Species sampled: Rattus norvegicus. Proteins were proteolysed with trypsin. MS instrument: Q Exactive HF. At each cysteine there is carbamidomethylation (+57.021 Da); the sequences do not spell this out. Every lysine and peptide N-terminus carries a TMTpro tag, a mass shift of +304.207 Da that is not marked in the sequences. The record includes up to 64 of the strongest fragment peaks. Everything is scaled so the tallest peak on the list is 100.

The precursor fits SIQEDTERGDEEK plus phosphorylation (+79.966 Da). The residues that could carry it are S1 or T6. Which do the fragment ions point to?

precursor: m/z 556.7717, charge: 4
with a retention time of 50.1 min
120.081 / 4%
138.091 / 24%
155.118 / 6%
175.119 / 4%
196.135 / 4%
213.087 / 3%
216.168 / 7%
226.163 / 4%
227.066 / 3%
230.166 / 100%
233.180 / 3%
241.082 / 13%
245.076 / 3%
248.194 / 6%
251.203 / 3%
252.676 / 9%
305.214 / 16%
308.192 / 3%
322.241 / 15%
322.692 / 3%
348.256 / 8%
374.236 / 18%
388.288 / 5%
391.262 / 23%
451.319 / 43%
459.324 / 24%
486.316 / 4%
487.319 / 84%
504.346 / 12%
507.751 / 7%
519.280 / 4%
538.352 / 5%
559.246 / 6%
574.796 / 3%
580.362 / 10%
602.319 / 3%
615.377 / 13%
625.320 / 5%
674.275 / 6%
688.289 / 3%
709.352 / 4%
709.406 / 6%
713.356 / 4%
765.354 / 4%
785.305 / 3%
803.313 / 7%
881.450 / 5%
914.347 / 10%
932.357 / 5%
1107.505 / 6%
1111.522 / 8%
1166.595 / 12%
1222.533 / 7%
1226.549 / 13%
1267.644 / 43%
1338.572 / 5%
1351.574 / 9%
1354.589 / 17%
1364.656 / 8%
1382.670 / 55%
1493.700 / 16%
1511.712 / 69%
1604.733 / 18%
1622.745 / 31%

It is S1, and not T6, that fits y8 at 1267.644, y9 at 1382.670 and y10 at 1511.712. The modification is on S1: S[Phospho]IQEDTERGDEEK.

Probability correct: 0.99
Labelled peaks:
- b2-H3PO4, 487.319
- y10, 1511.712
- y9, 1382.670
- y8, 1267.644
- y1, 451.319
- y11-NH3, 1622.745
- y10-H2O, 1493.700
- cleaved tag, 305.214
- b3-H3PO4, 615.377
- y7, 1166.595
- y2, 580.362
- y9-H2O, 1364.656
- y3, 709.406
- y5, 881.450
- y8-H2O^2, 625.320
- b3, 713.356
- y6^2, 519.280
- y1^2, 226.163
- b10-H3PO4^2, 709.352
- y7-H2O^2, 574.796
- int(ED-H2O), 227.066
- int(ED), 245.076